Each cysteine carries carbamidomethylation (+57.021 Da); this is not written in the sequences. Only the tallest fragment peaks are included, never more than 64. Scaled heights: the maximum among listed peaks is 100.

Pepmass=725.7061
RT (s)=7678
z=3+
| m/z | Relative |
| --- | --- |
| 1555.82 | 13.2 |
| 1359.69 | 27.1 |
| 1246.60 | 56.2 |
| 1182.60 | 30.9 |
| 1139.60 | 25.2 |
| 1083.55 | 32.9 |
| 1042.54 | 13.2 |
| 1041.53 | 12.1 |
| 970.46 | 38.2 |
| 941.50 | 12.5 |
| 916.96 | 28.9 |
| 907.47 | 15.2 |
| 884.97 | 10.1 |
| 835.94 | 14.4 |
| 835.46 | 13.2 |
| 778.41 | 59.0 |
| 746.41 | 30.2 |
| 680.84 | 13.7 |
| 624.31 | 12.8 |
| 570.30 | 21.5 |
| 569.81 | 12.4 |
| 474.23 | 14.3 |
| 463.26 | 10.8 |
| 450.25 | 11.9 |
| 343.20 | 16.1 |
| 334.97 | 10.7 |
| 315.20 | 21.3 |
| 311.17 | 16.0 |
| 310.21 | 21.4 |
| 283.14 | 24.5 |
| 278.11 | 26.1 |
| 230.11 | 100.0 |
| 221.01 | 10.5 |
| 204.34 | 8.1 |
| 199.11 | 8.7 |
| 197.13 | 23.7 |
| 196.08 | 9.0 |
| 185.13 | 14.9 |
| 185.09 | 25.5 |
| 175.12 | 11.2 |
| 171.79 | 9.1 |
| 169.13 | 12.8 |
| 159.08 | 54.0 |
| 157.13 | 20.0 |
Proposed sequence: SAAIYNPVIYIMM[+15.9949]NKQFR - leaning / SAAIYNPVIYIM[+15.9949]MNKQFR - doubtful
Protein's organism: Homo sapiens | Precursor neutral mass: 2174.096 Da
Matched peaks (first sequence): 175.12 [y1 +R], 450.25 [y3 +QF], 970.46 [y7], 1083.55 [y8 +I], 1246.60 [y9 +Y], 1359.69 [y10 +I], 1555.82 [y12 +PV], 778.41 [y12²⁺], 916.96 [y14²⁺ +YN], 159.08 [b2 +SA], 230.11 [b3 +A], 343.20 [b4 +I], 884.97 [y14-CH4SO²⁺], 315.20 [a4], 157.13 [int. AI-CO], 169.13 [int. PV-CO], 185.13 [int. AI], 197.13 [int. PV], 278.11 [int. YN], 310.21 [int. PVI], 311.17 [int. NPV]

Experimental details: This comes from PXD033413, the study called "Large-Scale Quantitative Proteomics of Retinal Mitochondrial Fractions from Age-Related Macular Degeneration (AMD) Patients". Taxon: Homo sapiens. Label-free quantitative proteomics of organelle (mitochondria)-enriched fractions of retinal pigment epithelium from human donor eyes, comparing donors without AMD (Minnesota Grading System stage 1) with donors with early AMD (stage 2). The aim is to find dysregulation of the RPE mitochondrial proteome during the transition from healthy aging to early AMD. Recorded for this sample: material: retinal pigment epithelium, organelle-enriched fraction; clinical group: early AMD (Minnesota Grading System stage 2). Protease for the digest: trypsin. The measurements were made on Orbitrap Fusion Lumos.